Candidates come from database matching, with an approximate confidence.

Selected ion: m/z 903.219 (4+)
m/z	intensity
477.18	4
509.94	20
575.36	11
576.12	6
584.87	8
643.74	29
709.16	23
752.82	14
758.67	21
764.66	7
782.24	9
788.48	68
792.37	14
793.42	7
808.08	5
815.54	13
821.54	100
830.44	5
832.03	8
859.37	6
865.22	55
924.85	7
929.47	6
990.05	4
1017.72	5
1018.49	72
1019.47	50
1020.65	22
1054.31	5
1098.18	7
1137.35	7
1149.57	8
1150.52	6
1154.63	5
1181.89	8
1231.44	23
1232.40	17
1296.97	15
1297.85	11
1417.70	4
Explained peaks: y2+ = 477.18 | y5+ = 792.37 | y7+ = 1018.49 | y7++ = 509.94 | y8+ = 1149.57 | y8++ = 575.36 | y17++ = 1054.31 | b6+ = 830.44 | b7+ = 929.47 | b12++ = 709.16 | b21++ = 1181.89 | b23++ = 1296.97 | b22++ or y9-NH3+ = 1231.44 | y5+ 13C = 793.42 | y7+ 13C = 1019.47 | y8+ 13C = 1150.52
Putative peptide: [TMT6plex]-TAELSVVSTSVISEQSEQSVAVMPEPSMTK[TMT6plex]
P(correct): 90%
Explained intensity: 39%
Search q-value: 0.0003
Source protein: Protein SON (SON, P18583)
Residues: 211-240
Neutral mass: 3608.847 Da
Order not fixed by the main ion series: T1-V6, S8-I12, E14-A21, P24-E25, P26-M28, T29-K30

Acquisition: The material is from Homo sapiens. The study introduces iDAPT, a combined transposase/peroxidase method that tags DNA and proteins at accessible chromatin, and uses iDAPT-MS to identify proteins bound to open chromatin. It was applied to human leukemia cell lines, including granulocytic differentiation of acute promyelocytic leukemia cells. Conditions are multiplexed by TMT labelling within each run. Sample conditions: material: nuclear lysate; extract: streptavidin enrichment of biotin-tagged chromatin proteins. The protein sample was treated with trypsin for digestion. The spectra come from LTQ Orbitrap, and fragmentation was by CID. The fragment scans are low resolution (about ±0.5 m/z).